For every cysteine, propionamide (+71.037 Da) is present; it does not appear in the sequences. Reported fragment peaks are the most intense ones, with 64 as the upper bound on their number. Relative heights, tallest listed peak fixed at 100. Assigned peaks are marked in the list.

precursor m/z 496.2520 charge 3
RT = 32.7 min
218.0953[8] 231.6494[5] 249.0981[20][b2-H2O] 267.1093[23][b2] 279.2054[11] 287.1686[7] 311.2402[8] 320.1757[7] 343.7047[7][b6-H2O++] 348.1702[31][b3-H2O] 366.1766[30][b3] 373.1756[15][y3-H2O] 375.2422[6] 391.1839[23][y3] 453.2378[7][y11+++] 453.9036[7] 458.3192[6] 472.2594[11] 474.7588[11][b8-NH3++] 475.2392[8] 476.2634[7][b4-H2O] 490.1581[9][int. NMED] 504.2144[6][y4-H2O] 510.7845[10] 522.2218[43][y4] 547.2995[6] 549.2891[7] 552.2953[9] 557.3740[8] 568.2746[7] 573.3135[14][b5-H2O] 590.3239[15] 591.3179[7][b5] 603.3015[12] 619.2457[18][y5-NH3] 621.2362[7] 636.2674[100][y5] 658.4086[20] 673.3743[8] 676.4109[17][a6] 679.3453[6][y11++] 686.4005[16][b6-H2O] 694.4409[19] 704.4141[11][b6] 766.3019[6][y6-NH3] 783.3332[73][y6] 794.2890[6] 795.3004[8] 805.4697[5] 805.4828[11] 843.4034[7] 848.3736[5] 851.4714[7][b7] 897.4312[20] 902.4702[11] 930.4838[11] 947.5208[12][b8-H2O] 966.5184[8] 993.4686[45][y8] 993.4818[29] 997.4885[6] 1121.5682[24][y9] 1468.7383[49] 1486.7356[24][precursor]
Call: EHVKPLFNMEDK
Conf.: 99%
Chemical formula: C66H103N17O20S | Monoisotopic mass: 1485.7286 Da | Error: +3.7 ppm | Intensity explained: 61% | Source protein: Bleomycin hydrolase (BLMH, Q13867) | Residues: 256-267 | Measured neutral mass: 1485.734 Da

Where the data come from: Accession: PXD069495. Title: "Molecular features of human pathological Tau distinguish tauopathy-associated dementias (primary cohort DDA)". The sample was obtained from Homo sapiens. Sample details: material: cerebral cortex; clinical group: Alzheimer disease; extract: sarkosyl-insoluble fraction. The proteins underwent trypsin digestion. Measured on timsTOF Pro.